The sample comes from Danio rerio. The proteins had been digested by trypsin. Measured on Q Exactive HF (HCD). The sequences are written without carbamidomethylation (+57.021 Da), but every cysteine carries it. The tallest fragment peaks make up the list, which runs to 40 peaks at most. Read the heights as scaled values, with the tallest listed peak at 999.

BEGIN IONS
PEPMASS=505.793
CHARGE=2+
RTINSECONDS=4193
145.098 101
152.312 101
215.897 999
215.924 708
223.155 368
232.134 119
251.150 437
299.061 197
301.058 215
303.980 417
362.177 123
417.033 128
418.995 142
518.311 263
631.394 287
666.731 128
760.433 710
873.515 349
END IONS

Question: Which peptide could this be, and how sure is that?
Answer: HLEIPVFR (prob. 99%)

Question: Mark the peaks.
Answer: [(223.155, "a2"), (251.150, "b2"), (362.177, "b3-H2O"), (518.311, "y4"), (631.394, "y5"), (760.433, "y6"), (873.515, "y7")]

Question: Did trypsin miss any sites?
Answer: There are none.

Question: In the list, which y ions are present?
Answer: y4, y5, y6 and y7.

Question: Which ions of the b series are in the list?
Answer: b2.